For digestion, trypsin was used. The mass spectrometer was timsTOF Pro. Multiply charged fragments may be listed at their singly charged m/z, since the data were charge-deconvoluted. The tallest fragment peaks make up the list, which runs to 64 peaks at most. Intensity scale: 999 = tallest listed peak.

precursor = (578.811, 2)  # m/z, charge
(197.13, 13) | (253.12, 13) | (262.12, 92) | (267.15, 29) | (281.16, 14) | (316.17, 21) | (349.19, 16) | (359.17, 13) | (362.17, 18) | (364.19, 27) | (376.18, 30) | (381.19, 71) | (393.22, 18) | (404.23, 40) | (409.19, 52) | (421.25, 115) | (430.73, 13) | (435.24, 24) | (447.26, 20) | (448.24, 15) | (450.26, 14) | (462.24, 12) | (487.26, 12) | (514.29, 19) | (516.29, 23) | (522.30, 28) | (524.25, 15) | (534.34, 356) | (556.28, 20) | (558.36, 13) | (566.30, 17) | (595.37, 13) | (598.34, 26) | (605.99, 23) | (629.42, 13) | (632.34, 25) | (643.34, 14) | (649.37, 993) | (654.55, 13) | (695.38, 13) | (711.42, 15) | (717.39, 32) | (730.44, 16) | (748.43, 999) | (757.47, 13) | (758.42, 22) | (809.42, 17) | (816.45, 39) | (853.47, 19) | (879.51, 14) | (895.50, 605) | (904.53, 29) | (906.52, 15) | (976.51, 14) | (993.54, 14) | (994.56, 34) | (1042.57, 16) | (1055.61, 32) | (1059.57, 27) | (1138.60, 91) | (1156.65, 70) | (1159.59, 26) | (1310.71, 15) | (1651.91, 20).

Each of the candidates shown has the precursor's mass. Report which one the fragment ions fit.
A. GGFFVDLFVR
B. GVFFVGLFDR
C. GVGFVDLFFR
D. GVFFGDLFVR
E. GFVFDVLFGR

Candidate A.

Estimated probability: 99%
Peak assignments:
- b3, 262.12
- int(FVD), 362.17
- int(DLF), 376.18
- a4, 381.19
- y3-NH3, 404.23
- b4, 409.19
- y3, 421.25
- y4, 534.34
- y5-NH3, 632.34
- y5, 649.37
- y6, 748.43
- y7, 895.50
- y8, 1042.57